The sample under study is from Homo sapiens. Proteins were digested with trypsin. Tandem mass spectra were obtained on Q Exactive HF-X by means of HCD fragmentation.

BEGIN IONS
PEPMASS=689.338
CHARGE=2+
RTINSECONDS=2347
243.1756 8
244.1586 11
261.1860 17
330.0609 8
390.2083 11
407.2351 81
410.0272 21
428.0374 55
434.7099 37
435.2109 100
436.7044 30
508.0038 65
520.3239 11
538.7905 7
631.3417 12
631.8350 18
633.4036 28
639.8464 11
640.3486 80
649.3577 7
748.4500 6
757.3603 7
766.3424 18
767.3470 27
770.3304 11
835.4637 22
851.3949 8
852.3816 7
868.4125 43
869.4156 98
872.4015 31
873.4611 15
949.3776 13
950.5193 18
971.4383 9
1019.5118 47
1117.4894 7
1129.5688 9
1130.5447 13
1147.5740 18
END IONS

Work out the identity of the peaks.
{"y3": 407.2351, "y4": 520.3239, "y5": 633.4036, "y7": 835.4637, "y9": 1117.4894, "b2": 261.1860, "b8": 971.4383, "y3-NH3": 390.2083, "y9-H3PO4": 1019.5118, "y10-H3PO4": 1147.5740, "b2-H2O": 243.1756, "b2-NH3": 244.1586, "b8-H3PO4": 873.4611, "prec-H3PO4^2+": 640.3486}

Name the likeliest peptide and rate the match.
K(+4)QS(ph)DSDLIPER(+6)
Certainty: 0.95

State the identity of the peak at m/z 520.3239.
You are looking at y4 at m/z 520.3239, which corresponds to the last 4 residues (IPER), charge 1+.

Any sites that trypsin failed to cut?
No site was missed.